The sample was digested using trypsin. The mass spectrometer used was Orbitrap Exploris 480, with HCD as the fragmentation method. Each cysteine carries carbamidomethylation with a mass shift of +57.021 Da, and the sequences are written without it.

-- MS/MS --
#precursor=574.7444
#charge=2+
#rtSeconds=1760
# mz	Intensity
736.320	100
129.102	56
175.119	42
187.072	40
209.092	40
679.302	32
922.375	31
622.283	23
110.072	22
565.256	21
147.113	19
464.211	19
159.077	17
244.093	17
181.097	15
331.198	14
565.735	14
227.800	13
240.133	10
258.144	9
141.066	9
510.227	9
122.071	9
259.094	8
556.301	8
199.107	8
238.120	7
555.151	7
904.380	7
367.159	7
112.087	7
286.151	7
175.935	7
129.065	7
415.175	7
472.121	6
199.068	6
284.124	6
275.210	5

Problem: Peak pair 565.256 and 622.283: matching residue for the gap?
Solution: Gap 57.027: glycine (G), residue mass 57.021.

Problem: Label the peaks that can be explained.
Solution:
imm. R-NH3	112.087
internal GT-H2O	141.066
internal GT	159.077
y1	175.119
internal GE	187.072
a2	199.107
b2-H2O	209.092
internal GEG	244.093
b3	284.124
y4	464.211
y11(2+)	510.227
y5	565.256
precursor-H2O(2+)	565.735
y6	622.283
y7	679.302
y8	736.320
y10-H2O	904.380
y10	922.375

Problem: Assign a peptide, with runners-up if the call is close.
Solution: EPGEGGGTSSDR
Probability correct: 99%

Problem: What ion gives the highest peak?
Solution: Ion: y8. m/z: 736.320. Corresponds to the last 8 residues (GGGTSSDR), charge 1+.

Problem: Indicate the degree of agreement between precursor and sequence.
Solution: By calculation the m/z is 574.7444, which means an error of +0.1 ppm.